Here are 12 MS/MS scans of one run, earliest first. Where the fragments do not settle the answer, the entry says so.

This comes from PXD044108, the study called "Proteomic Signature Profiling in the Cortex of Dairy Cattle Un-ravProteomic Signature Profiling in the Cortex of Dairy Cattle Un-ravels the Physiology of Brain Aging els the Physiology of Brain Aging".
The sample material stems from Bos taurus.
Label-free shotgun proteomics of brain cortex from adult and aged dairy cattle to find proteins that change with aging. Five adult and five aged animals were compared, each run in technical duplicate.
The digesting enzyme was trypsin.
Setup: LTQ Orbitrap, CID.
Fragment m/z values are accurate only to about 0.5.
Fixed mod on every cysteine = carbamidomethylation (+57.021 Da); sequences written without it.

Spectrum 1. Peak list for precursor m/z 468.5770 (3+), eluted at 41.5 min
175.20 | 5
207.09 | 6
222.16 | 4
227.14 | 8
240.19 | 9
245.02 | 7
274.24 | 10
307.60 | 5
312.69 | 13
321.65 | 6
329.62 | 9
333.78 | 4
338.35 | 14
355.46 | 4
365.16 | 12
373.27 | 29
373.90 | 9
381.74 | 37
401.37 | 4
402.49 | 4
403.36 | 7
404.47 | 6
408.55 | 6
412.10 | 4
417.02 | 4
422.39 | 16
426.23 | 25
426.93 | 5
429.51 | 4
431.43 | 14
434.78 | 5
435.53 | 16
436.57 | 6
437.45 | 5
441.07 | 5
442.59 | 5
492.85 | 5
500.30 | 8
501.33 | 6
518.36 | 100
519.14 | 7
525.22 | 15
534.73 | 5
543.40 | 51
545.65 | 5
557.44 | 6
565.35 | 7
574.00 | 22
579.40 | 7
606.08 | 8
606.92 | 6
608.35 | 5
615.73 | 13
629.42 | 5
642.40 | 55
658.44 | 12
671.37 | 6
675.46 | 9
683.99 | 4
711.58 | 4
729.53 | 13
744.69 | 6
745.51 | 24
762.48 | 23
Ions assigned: y1 at 175.20; y2 at 274.24; y3 at 403.36; y4 at 518.36; y5 at 675.46; y6 at 762.48; y6²⁺ at 381.74; y7²⁺ at 431.43; y10²⁺ at 574.00; y11³⁺ at 426.23; b5 at 543.40; b6 at 642.40; b7 at 729.53; b7²⁺ at 365.16; b11²⁺ at 615.73; y4-H2O at 500.30; y5-NH3 at 658.44; y7-H2O²⁺ at 422.39; b2-H2O at 240.19; y5²⁺ or b3-NH3 at 338.35; y9²⁺ or b5-H2O at 525.22
Proposed peptide: KEPSTVSR[Deamidated]DEVR (confidence 0.90)
Molecular formula: C57H98N18O23

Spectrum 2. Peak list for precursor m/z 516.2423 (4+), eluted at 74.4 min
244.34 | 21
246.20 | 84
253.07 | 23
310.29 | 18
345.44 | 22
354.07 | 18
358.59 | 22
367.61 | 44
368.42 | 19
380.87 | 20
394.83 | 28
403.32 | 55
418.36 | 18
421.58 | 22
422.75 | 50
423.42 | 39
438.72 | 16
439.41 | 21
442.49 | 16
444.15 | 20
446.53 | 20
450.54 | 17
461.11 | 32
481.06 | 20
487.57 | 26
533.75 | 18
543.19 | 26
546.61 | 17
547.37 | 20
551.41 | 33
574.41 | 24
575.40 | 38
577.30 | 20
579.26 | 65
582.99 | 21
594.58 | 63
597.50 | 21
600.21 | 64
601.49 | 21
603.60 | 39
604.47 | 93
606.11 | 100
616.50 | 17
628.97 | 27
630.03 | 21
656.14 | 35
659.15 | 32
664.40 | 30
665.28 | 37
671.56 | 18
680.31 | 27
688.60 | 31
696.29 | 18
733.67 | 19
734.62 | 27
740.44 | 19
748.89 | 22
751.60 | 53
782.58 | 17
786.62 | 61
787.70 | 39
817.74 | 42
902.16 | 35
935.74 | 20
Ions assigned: y2 at 246.20; y4 at 418.36; y6 at 604.47; y7 at 751.60; y11²⁺ at 628.97; y12²⁺ at 664.40; b2 at 253.07; b3 at 310.29; b4 at 439.41; b6 at 597.50; b8²⁺ at 403.32; b12²⁺ at 656.14; b11-H2O²⁺ at 582.99; y10²⁺ or b6-H2O at 579.26
Proposed peptide: DHGESAHAVYDKFSVGDAR isolated at M+1 (confidence 0.99)
Molecular formula: C88H129N27O31

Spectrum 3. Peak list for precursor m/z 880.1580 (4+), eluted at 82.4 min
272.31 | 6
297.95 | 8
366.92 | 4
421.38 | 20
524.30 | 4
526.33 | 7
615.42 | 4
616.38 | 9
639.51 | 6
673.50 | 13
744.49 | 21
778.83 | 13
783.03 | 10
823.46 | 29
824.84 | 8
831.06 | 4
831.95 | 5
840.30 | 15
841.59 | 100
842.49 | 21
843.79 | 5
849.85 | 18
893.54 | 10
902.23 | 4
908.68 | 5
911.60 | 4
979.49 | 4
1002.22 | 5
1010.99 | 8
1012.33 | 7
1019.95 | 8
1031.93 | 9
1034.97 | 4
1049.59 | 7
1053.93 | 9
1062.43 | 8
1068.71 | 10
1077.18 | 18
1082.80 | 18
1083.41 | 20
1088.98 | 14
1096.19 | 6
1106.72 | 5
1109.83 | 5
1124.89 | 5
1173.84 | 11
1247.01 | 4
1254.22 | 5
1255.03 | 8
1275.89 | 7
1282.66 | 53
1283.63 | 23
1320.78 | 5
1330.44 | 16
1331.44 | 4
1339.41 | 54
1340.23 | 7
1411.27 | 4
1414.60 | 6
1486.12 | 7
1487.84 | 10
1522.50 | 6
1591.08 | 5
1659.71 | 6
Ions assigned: y2 at 272.31; y6 at 673.50; y7 at 744.49; y8 at 841.59; y8²⁺ at 421.38; y12 at 1255.03; y16²⁺ at 849.85; b19²⁺ at 1088.98; b22²⁺ at 1254.22; b23²⁺ at 1282.66; b24²⁺ at 1339.41; b27²⁺ at 1487.84; y5-H2O at 526.33; y8-H2O at 823.46; b16-H2O²⁺ at 902.23; b24-H2O²⁺ at 1330.44; y8 M+1 at 842.49
Proposed peptide: VSEETESQQQWDTSKGEQVSQN[Deamidated]GLPAEQGSPR (confidence 0.45); else VSEETESQQQWDTSKGEQVSQ[Deamidated]NGLPAEQGSPR (confidence 0.05); else VSEETESQQ[Deamidated]QWDTSKGEQVSQNGLPAEQGSPR (confidence 0.05); else VSEETESQ[Deamidated]QQWDTSKGEQVSQNGLPAEQGSPR (confidence 0.05); else something else (confidence 0.40)

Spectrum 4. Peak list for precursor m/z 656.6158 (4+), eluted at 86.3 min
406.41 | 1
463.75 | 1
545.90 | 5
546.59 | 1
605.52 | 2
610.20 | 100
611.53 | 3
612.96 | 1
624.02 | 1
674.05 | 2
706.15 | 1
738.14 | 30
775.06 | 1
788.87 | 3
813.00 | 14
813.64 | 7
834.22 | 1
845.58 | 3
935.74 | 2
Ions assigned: y11²⁺ at 545.90; y12²⁺ at 610.20; y16²⁺ at 788.87; y22³⁺ at 738.14; y24³⁺ at 813.00
Proposed peptide: VSPQPSLPIKPSTAEPRPPAGEAPAK isolated at M+1 (confidence 0.60); else something else (confidence 0.40)

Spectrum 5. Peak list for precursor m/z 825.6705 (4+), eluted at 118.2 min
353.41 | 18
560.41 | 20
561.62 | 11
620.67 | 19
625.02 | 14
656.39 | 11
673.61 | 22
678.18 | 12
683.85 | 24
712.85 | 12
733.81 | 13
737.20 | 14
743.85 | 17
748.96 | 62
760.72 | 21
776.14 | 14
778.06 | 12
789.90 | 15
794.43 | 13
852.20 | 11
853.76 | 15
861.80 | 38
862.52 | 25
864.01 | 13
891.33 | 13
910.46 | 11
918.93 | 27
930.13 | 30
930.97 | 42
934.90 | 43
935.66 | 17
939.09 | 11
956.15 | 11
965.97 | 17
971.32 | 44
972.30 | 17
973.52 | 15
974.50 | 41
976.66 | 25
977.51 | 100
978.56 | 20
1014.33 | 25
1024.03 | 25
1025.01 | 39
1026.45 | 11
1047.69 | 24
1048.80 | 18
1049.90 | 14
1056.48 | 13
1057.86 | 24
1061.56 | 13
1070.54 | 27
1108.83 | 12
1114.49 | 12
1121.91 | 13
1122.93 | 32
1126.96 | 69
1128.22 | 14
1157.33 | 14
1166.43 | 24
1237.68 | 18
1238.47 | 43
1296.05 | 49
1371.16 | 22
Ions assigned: nothing assigned
Proposed peptide: none found

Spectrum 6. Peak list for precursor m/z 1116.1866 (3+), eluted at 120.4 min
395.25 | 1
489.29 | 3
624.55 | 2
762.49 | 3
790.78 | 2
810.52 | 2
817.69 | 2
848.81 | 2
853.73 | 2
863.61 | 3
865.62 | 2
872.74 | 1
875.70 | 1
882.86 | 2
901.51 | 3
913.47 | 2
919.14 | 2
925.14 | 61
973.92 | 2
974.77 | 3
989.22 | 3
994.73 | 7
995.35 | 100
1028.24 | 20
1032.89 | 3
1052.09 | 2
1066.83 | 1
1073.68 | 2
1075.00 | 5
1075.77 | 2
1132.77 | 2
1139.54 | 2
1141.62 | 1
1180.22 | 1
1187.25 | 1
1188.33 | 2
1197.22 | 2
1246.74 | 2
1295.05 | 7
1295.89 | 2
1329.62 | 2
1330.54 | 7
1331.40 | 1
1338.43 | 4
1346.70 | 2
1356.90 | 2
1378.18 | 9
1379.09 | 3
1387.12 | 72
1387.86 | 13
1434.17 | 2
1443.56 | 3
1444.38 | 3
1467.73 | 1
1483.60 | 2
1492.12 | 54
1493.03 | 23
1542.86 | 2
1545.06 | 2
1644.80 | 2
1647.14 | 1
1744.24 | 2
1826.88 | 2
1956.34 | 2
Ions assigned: y4 at 489.29; y7 at 762.49; y16²⁺ at 853.73; y20²⁺ at 1075.00; y24²⁺ at 1295.05; y25²⁺ at 1338.43; y26²⁺ at 1387.12; y26³⁺ at 925.14; y27²⁺ at 1443.56; y28²⁺ at 1492.12; y28³⁺ at 995.35; y29³⁺ at 1028.24; b21²⁺ at 1073.68; y25-H2O²⁺ at 1329.62; y26-H2O²⁺ at 1378.18
Proposed peptide: YTVPLPSPVQ[Deamidated]DSENLSGESGSFYEGTDDKAR (confidence 0.35); else YTVPLPSPVQDSEN[Deamidated]LSGESGSFYEGTDDKAR (confidence 0.05); else something else (confidence 0.60)

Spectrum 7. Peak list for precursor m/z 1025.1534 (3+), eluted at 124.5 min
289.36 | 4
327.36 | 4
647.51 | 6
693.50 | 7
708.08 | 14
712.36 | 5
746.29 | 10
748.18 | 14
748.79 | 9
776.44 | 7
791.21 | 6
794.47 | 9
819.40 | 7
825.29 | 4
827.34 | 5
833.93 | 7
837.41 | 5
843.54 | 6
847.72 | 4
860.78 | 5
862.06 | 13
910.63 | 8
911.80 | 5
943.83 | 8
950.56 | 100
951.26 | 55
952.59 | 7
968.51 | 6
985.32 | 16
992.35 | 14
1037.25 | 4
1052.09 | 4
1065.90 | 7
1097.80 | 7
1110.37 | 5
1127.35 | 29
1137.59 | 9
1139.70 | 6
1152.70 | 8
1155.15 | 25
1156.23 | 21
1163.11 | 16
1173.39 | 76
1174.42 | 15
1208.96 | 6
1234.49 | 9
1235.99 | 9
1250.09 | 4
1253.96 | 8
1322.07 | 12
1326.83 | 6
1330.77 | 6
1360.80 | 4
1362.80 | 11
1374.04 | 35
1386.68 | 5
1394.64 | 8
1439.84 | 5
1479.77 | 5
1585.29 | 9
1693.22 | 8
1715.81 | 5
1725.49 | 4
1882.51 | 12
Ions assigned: y6 at 748.18; y10 at 1234.49; y11 at 1362.80; y16²⁺ at 950.56; y23²⁺ at 1374.04; y25²⁺ at 1479.77; b3 at 327.36; b10 at 1173.39; b20²⁺ at 1163.11; b6-NH3 at 712.36; b17-H2O²⁺ at 968.51; b10 M+1 at 1174.42
Proposed peptide: NLVSWESQTQPQAQLQDEEITEDDLR isolated at M+1 (confidence 0.70); else NLVSWESQTQ[Deamidated]PQAQLQDEEITEDDLR (confidence 0.05); else something else (confidence 0.25)

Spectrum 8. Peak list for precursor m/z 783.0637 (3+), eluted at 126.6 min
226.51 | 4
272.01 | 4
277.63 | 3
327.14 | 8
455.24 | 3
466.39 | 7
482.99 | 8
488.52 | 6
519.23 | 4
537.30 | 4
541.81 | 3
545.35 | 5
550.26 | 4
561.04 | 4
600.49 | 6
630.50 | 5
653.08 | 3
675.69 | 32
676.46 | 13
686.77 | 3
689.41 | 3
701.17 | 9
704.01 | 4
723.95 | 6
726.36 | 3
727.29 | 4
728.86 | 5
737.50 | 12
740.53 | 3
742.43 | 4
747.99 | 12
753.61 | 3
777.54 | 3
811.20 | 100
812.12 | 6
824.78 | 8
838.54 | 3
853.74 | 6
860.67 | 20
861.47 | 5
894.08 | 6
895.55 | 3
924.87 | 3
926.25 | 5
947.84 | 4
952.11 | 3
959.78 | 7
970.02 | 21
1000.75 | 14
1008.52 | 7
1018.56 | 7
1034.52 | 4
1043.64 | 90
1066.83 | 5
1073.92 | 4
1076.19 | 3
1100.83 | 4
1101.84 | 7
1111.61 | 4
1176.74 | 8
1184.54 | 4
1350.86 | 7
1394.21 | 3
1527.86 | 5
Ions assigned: y6 at 740.53; y12²⁺ at 727.29; y14²⁺ at 811.20; y15²⁺ at 860.67; y17²⁺ at 970.02; y18²⁺ at 1043.64; b6 at 726.36; y7-NH3 at 838.54
Proposed peptide: TCFSMVPAVQQ[Deamidated]ELDARPQLR (confidence 0.40); else TCFSMVPAVQ[Deamidated]QELDARPQLR (confidence 0.30); else something else (confidence 0.30)

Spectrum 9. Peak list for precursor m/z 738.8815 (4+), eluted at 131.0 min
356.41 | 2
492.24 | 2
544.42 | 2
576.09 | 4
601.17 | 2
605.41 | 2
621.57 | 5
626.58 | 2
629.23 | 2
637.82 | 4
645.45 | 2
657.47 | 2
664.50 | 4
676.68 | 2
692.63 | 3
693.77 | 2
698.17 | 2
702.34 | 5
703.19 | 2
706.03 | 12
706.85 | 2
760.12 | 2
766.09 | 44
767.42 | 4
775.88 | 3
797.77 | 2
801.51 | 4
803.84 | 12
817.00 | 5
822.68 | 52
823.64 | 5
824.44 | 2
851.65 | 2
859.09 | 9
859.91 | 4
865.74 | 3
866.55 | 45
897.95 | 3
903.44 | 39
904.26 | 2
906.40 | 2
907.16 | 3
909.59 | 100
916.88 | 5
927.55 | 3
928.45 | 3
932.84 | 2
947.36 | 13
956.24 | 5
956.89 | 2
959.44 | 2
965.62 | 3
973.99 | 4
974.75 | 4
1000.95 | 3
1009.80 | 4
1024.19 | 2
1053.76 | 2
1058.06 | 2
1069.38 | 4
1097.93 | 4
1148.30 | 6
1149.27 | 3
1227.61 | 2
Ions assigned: y4 at 492.24; y15²⁺ at 859.09; y16²⁺ at 927.55; y17²⁺ at 956.24; y21²⁺ at 1148.30; y21³⁺ at 766.09; y22³⁺ at 803.84; y23³⁺ at 822.68; y24³⁺ at 866.55; y25³⁺ at 909.59; b6 at 657.47; b19²⁺ at 1009.80
Proposed peptide: ILEMGITGPEGHALSRPEELEAEAVFR isolated at M+1 (confidence 0.85); else something else (confidence 0.15)
Molecular formula: C129H207N35O42S

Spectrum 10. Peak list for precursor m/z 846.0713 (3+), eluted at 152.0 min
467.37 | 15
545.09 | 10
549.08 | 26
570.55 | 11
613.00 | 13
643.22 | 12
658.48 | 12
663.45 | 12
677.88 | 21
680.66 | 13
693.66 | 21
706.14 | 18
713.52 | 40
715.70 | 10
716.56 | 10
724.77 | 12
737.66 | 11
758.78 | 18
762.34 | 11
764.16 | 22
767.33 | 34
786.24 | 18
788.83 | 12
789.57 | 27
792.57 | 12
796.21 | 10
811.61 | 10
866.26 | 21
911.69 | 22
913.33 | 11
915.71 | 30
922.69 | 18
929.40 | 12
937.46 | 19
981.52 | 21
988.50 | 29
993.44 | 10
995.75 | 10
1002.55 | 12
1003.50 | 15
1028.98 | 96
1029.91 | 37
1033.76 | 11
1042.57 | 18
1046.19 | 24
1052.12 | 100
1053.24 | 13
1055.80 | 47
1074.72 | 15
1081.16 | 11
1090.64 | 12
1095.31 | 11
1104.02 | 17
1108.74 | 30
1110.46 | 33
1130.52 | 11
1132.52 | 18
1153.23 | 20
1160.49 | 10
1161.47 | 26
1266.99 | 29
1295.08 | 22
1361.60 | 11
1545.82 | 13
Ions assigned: y6 at 767.33; y8 at 937.46; y13²⁺ at 758.78; y17²⁺ at 988.50; y18²⁺ at 1046.19; y19²⁺ at 1110.46; y20²⁺ at 1161.47; b17²⁺ at 929.40; y4 or y14³⁺ at 549.08
Proposed peptide: TNTEDMLSQLHTN[Deamidated]LLGSMLTCR (confidence 0.85); else TNTEDMLSQ[Deamidated]LHTNLLGSMLTCR (confidence 0.05)
Molecular formula: C103H174N30O38S3

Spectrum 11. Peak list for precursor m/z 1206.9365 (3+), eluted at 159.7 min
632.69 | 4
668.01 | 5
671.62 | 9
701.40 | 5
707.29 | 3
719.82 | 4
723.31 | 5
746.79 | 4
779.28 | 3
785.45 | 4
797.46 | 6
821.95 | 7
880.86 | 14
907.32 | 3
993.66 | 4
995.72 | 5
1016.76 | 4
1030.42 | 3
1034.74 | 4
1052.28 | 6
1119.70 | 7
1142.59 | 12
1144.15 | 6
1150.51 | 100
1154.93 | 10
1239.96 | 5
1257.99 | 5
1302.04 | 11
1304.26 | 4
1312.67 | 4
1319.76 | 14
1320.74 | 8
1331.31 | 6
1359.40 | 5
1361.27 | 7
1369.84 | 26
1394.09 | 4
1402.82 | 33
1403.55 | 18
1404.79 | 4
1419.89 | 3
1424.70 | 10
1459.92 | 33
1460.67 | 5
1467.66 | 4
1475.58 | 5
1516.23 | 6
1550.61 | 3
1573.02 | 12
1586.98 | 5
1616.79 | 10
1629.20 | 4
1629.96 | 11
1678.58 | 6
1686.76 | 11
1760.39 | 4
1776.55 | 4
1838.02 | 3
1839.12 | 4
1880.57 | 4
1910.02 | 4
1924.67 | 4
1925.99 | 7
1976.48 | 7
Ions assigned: nothing assigned
Proposed peptide: no confident match

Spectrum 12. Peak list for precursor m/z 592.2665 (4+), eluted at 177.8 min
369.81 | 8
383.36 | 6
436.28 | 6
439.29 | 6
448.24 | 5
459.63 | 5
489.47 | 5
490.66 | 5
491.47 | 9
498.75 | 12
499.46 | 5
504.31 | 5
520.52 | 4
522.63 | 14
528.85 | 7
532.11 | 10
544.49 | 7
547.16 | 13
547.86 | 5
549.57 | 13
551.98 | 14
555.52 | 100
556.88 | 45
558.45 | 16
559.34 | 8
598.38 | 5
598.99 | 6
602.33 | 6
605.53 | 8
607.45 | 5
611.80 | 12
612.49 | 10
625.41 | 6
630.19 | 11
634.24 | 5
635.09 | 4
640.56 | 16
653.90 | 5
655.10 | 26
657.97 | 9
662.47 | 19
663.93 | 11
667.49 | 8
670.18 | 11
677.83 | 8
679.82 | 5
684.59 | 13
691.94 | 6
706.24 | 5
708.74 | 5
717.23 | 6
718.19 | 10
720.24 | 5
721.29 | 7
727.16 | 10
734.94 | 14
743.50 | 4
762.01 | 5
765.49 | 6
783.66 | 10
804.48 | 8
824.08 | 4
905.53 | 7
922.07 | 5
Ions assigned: nothing assigned
Proposed peptide: unknown